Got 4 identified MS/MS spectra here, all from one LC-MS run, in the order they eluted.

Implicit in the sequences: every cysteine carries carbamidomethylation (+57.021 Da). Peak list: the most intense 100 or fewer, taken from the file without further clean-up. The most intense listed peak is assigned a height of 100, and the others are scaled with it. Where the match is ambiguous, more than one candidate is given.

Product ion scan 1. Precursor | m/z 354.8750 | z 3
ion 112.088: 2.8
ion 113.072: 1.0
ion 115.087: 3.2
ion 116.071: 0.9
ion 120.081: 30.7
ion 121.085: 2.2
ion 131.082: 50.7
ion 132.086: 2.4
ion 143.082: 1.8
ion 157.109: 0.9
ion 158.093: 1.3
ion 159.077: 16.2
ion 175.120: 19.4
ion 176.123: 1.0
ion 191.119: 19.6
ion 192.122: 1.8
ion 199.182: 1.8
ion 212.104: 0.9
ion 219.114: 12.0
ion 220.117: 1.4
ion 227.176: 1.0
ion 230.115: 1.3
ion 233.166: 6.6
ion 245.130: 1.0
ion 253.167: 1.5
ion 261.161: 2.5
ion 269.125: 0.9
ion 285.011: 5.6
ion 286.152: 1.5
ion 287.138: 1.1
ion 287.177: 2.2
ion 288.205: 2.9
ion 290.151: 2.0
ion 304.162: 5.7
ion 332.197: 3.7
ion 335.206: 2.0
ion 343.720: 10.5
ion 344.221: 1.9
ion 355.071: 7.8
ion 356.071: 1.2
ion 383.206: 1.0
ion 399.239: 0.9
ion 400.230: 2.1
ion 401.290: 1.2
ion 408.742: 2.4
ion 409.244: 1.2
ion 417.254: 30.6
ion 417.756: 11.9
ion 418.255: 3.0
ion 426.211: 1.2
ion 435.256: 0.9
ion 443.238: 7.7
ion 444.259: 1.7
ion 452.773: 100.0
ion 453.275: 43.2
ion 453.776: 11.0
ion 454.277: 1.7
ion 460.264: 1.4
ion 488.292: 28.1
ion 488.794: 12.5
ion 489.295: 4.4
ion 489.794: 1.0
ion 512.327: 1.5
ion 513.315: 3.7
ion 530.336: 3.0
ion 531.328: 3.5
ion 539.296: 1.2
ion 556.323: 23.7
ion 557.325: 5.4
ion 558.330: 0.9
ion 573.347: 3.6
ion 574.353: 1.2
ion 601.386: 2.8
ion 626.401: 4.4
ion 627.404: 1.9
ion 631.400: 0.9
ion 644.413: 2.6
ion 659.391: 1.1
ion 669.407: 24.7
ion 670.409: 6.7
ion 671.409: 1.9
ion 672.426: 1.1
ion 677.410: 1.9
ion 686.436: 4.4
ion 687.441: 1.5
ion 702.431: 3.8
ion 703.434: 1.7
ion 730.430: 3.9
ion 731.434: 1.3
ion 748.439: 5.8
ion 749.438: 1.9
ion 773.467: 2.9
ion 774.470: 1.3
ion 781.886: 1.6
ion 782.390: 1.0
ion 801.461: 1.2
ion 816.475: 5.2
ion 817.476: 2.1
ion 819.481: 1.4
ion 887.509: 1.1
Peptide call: SAAFLLRER (prob. 99%)
Error: +4.7 ppm
Peak identities:
* 112.088 = imm R-NH3
* 115.087 = int. AA-CO
* 120.081 = imm F
* 121.085 = imm F iso1
* 131.082 = a2
* 132.086 = a2 iso1
* 143.082 = int. AA
* 157.109 = y1-H2O
* 158.093 = y1-NH3
* 159.077 = b2
* 175.120 = y1
* 176.123 = y1 iso1
* 191.119 = int. AF-CO
* 192.122 = int. AF-CO iso1
* 199.182 = int. LL-CO
* 212.104 = b3-H2O
* 219.114 = int. AF
* 220.117 = int. AF iso1
* 227.176 = int. LL
* 230.115 = b3
* 233.166 = int. FL-CO
* 261.161 = int. FL
* 286.152 = y2-H2O
* 287.138 = y2-NH3
* 287.177 = y4++
* 290.151 = int. AAF
* 304.162 = y2
* 332.197 = int. AFL
* 335.206 = y5-NH3++
* 343.720 = y5++
* 344.221 = y5++ iso1
* 399.239 = int. LRE
* 408.742 = y6-NH3++
* 409.244 = y6-NH3++ iso1
* 417.254 = y6++
* 417.756 = y6++ iso1
* 418.255 = y6++ iso2
* 443.238 = y3-NH3
* 444.259 = y7-NH3++
* 452.773 = y7++
* 453.275 = y7++ iso1
* 453.776 = y7++ iso2
* 454.277 = y7++ iso3
* 460.264 = y3
* 488.292 = y8++
* 488.794 = y8++ iso1
* 489.295 = y8++ iso2
* 489.794 = y8++ iso3
* 556.323 = y4-NH3
* 557.325 = y4-NH3 iso1
* 558.330 = y4-NH3 iso2
* 573.347 = y4
* 574.353 = y4 iso1
* 669.407 = y5-NH3
* 670.409 = y5-NH3 iso1
* 671.409 = y5-NH3 iso2
* 686.436 = y5
* 687.441 = y5 iso1
* 816.475 = y6-NH3
* 817.476 = y6-NH3 iso1
* 887.509 = y7-NH3

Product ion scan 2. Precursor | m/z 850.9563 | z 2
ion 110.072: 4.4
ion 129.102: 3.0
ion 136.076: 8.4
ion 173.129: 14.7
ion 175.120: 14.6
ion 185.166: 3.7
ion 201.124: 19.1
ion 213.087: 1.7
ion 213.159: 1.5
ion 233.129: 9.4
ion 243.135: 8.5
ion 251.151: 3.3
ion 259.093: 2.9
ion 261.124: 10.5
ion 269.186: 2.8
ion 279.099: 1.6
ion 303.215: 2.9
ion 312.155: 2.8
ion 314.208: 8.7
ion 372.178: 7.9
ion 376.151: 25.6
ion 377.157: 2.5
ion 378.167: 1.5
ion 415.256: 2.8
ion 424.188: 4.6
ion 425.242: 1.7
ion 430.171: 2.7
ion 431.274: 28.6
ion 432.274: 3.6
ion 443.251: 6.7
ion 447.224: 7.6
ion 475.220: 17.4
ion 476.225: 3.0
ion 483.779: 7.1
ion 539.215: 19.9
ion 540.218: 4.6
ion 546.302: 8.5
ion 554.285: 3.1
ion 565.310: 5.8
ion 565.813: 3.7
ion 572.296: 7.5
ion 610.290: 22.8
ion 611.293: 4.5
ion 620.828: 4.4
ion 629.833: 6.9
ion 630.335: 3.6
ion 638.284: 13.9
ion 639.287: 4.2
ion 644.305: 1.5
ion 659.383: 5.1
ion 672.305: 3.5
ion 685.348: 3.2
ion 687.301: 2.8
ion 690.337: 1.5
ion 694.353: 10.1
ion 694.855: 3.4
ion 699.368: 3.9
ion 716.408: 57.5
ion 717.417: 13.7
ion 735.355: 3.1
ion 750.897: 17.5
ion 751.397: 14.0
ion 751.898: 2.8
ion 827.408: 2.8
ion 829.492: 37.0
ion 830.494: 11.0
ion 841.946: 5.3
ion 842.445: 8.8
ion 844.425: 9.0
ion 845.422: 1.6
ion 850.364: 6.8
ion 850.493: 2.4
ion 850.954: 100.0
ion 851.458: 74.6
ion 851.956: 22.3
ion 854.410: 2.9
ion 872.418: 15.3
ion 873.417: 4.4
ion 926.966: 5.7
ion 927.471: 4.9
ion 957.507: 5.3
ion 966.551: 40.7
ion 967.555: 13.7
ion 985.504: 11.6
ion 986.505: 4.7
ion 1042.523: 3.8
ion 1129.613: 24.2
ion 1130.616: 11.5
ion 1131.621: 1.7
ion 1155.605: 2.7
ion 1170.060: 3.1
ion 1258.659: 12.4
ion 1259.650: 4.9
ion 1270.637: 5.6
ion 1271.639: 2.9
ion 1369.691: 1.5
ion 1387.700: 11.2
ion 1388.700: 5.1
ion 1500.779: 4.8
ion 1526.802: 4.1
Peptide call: SLLEQ(deam)YHLGLDQKR (prob. 99%)
Error: +5.1 ppm
Peak identities:
* 110.072 = imm H
* 136.076 = imm Y
* 173.129 = a2
* 175.120 = y1
* 201.124 = b2
* 243.135 = int. LE
* 251.151 = int. HL
* 259.093 = int. EQ(deam)
* 303.215 = y2
* 314.208 = b3
* 372.178 = int. LEQ(deam)
* 415.256 = a4
* 425.242 = b4-H2O
* 430.171 = int. Q(deam)YH
* 431.274 = y3
* 432.274 = y3 iso1
* 443.251 = b4
* 483.779 = y8++
* 546.302 = y4
* 554.285 = b5-H2O
* 565.310 = y9++
* 565.813 = y9++ iso1
* 572.296 = b5
* 620.828 = y10-H2O++
* 629.833 = y10++
* 630.335 = y10++ iso1
* 659.383 = y5
* 685.348 = y11-H2O++
* 694.353 = y11++
* 694.855 = y11++ iso1
* 716.408 = y6
* 717.417 = y6 iso1
* 735.355 = b6
* 750.897 = y12++
* 751.397 = y12++ iso1
* 751.898 = y12++ iso2
* 829.492 = y7
* 830.494 = y7 iso1
* 841.946 = p-H2O++
* 842.445 = p-NH3++
* 844.425 = a7
* 845.422 = a7 iso1
* 850.954 = p++
* 851.458 = p++ iso1
* 851.956 = p++ iso2
* 854.410 = b7-H2O
* 872.418 = b7
* 873.417 = b7 iso1
* 957.507 = a8
* 966.551 = y8
* 967.555 = y8 iso1
* 985.504 = b8
* 986.505 = b8 iso1
* 1042.523 = b9
* 1129.613 = y9
* 1130.616 = y9 iso1
* 1131.621 = y9 iso2
* 1155.605 = b10
* 1258.659 = y10
* 1270.637 = b11
* 1271.639 = b11 iso1
* 1369.691 = y11-H2O
* 1387.700 = y11
* 1388.700 = y11 iso1
* 1500.779 = y12
* 1526.802 = b13

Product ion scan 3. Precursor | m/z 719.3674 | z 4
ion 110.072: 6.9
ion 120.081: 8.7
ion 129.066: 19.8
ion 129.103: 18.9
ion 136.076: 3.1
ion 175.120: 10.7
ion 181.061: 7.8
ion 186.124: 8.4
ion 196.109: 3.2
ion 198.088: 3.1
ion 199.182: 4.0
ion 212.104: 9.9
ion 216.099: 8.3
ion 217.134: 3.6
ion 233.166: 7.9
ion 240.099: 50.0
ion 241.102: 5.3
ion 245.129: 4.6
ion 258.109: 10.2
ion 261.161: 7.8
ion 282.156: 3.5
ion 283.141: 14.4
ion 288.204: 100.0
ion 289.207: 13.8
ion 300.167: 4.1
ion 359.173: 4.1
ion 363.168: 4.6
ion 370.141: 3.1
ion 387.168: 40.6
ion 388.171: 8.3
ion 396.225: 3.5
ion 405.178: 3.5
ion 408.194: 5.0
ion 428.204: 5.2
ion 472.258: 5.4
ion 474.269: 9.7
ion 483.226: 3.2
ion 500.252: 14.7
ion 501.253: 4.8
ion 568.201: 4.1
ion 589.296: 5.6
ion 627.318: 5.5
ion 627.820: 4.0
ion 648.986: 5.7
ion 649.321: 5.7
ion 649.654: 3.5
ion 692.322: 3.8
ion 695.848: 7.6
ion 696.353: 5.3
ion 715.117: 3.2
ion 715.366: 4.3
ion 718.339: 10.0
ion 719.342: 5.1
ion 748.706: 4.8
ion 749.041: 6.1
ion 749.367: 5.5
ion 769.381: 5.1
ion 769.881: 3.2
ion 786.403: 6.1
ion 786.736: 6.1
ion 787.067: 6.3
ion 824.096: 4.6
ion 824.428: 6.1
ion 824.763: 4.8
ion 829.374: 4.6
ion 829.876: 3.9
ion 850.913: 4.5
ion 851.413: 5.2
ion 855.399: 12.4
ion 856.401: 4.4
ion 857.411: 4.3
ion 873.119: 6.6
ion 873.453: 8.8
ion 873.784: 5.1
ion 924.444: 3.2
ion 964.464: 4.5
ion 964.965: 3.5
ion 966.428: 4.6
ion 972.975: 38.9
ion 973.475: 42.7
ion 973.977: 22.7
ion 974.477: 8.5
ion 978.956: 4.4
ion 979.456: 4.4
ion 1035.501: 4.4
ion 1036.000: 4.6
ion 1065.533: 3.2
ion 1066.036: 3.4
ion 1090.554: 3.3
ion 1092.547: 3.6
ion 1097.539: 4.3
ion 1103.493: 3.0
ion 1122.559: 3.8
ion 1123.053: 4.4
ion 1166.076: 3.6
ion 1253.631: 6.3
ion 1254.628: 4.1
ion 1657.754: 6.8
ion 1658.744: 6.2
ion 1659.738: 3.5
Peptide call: (ac)-SQFLINGKPFYFHGVNKHEDADIR (prob. 99%)
Error: +5.4 ppm
Peak identities:
* 110.072 = imm H
* 120.081 = imm F
* 136.076 = imm Y
* 175.120 = y1
* 186.124 = int. GK
* 217.134 = int. PF-CO
* 233.166 = int. FL-CO
* 240.099 = b2-H2O
* 241.102 = b2-H2O iso1
* 245.129 = int. PF
* 258.109 = b2
* 261.161 = int. FL
* 288.204 = y2
* 289.207 = y2 iso1
* 300.167 = int. NGK
* 387.168 = b3-H2O
* 388.171 = b3-H2O iso1
* 405.178 = b3
* 408.194 = int. PFY
* 428.204 = y7++
* 474.269 = y4
* 500.252 = b4-H2O
* 501.253 = b4-H2O iso1
* 589.296 = y5
* 627.318 = y11++
* 627.820 = y11++ iso1
* 648.986 = y16+++
* 649.321 = y16+++ iso1
* 649.654 = y16+++ iso2
* 692.322 = int. PFYFH
* 695.848 = y12++
* 696.353 = y12++ iso1
* 715.117 = p-NH3++++
* 715.366 = p-NH3++++ iso1
* 748.706 = y19+++
* 749.041 = y19+++ iso1
* 769.381 = y13++
* 769.881 = y13++ iso1
* 786.403 = y20+++
* 786.736 = y20+++ iso1
* 787.067 = y20+++ iso2
* 824.096 = y21+++
* 824.428 = y21+++ iso1
* 824.763 = y21+++ iso2
* 850.913 = y14++
* 851.413 = y14++ iso1
* 855.399 = y7
* 856.401 = y7 iso1
* 857.411 = y7 iso2
* 873.119 = y22+++
* 873.453 = y22+++ iso1
* 873.784 = y22+++ iso2
* 924.444 = y15++
* 964.464 = y16-NH3++
* 964.965 = y16-NH3++ iso1
* 972.975 = y16++
* 973.475 = y16++ iso1
* 973.977 = y16++ iso2
* 974.477 = y16++ iso3
* 1065.533 = y18++
* 1066.036 = y18++ iso1
* 1097.539 = y9
* 1122.559 = y19++
* 1123.053 = y19++ iso1
* 1253.631 = y11
* 1254.628 = y11 iso1

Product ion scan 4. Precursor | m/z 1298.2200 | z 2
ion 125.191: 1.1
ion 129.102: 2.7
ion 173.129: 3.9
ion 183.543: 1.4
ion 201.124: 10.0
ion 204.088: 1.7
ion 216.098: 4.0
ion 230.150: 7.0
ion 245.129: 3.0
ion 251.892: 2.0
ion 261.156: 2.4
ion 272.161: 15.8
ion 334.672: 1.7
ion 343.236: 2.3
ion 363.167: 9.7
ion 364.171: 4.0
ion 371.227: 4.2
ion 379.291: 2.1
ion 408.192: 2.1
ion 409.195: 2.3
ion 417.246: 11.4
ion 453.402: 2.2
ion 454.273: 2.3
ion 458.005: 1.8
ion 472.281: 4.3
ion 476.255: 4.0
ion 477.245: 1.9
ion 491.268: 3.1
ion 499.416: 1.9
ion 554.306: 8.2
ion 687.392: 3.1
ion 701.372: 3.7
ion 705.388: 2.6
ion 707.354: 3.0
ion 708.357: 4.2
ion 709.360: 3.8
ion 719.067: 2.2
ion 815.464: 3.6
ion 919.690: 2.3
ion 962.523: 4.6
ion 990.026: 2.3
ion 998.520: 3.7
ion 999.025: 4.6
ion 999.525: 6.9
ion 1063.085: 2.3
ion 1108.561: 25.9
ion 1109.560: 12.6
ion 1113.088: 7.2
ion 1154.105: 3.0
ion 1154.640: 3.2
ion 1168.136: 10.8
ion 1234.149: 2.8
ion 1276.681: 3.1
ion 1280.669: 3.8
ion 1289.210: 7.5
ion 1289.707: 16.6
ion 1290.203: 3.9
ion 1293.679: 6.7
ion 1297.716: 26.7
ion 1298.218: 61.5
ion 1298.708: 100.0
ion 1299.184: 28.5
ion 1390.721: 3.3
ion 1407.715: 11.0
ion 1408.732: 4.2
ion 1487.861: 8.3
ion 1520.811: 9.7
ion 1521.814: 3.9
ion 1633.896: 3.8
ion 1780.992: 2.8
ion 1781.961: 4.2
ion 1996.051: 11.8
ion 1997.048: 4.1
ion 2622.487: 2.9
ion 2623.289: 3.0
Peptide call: TVAVTKSQFLINGKPFYFHGVNK (prob. 99%)
Error: +9.4 ppm
Peak identities:
* 129.102 = y1-H2O
* 173.129 = a2
* 201.124 = b2
* 216.098 = int. SQ
* 230.150 = int. TK
* 245.129 = int. PF
* 261.156 = y2
* 272.161 = b3
* 343.236 = a4
* 363.167 = int. SQF
* 364.171 = int. SQF iso1
* 371.227 = b4
* 408.192 = int. PFY
* 417.246 = y4
* 454.273 = b5-H2O
* 472.281 = b5
* 476.255 = int. SQFL
* 554.306 = y5
* 701.372 = y6
* 815.464 = b8
* 962.523 = b9
* 990.026 = y17-NH3++
* 998.520 = y17++
* 999.025 = y17++ iso1
* 999.525 = y17++ iso2
* 1108.561 = y9
* 1109.560 = y9 iso1
* 1113.088 = y19++
* 1154.105 = y20-NH3++
* 1168.136 = b21++
* 1289.210 = p-H2O++
* 1289.707 = p-NH3++
* 1290.203 = p-NH3++ iso1
* 1293.679 = y11
* 1298.218 = p++
* 1407.715 = y12
* 1487.861 = b14
* 1520.811 = y13
* 1521.814 = y13 iso1
* 1633.896 = y14
* 1996.051 = y17
* 1997.048 = y17 iso1

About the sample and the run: Sample origin: Homo sapiens. The proteins underwent trypsin digestion. Fragmentation = HCD.